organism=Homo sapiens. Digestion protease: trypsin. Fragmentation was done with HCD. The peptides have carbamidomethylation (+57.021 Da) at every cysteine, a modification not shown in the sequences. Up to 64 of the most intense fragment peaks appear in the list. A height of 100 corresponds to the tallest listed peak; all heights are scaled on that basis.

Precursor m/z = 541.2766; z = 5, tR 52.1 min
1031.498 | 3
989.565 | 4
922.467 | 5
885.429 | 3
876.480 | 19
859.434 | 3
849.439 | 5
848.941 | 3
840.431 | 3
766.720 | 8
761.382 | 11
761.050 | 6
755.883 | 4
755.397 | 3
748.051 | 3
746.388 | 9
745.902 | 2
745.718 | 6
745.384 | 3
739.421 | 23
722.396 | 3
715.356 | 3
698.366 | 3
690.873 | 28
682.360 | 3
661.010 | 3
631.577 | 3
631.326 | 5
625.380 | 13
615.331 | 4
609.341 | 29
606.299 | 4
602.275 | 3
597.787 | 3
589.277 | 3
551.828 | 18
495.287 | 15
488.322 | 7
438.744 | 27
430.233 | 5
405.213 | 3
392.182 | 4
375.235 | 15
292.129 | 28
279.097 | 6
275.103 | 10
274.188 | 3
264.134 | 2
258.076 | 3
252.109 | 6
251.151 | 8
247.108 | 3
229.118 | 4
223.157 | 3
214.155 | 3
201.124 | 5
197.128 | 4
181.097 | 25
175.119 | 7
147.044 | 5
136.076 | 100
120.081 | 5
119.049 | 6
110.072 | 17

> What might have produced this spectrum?
YQLGM(ox)LHFSTQYDLLHNHLTVR (very high, 99%)

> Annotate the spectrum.
110.072 is immonium H, 120.081 is immonium F, 136.076 is immonium Y, 175.119 is y1, 201.124 is int(TV), 223.157 is int(LH-CO), 229.118 is int(DL), 251.151 is int(LH), 252.109 is int(HN), 264.134 is a2, 274.188 is y2, 275.103 is b2-NH3, 279.097 is int(YD), 292.129 is b2, 375.235 is y3, 392.182 is int(YDL), 405.213 is b3, 430.233 is y7-NH3++, 438.744 is y7++, 488.322 is y4, 495.287 is y8++, 551.828 is y9++, 589.277 is b10-NH3++, 597.787 is b10++, 609.341 is y10++, 625.380 is y5, 661.010 is y16+++, 682.360 is y11-NH3++, 690.873 is y11++, 722.396 is y6-NH3, 739.421 is y6, 745.902 is y12-H2O++, 746.388 is y12-NH3++, 766.720 is y19+++, 840.431 is y14-NH3++, 848.941 is y14++, 849.439 is y14++ iso1, 876.480 is y7, 989.565 is y8